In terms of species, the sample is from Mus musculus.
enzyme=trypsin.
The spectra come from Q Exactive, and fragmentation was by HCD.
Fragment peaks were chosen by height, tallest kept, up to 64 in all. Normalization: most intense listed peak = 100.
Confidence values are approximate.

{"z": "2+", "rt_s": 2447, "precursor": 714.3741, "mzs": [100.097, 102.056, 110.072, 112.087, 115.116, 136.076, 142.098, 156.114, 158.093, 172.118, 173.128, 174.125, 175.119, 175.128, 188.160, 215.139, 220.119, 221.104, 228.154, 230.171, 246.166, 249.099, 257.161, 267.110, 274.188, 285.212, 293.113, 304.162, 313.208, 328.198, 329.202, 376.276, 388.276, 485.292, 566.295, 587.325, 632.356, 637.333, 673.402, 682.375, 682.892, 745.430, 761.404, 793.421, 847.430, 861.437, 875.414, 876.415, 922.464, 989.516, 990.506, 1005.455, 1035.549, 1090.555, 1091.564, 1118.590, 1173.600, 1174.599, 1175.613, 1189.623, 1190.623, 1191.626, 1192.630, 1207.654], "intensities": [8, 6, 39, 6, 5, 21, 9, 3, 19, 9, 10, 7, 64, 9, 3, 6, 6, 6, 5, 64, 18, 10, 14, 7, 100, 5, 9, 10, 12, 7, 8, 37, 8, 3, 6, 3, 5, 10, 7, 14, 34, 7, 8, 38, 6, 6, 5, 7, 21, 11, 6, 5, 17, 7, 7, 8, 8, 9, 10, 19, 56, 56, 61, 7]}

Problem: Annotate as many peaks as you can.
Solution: 175.119 y1 +R | 274.188 y2 +V | 566.295 y4 +YE | 637.333 y5 +A | 793.421 y7 +GV | 922.464 y8 +E | 1035.549 y9 +I | 158.093 y1-NH3 | 257.161 y2-NH3 | 102.056 immonium E | 112.087 immonium R-NH3 | 136.076 immonium Y | 230.171 whole tag

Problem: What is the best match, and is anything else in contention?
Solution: {"(tmt)-M(diox)IEGVAYEVR": "90%"}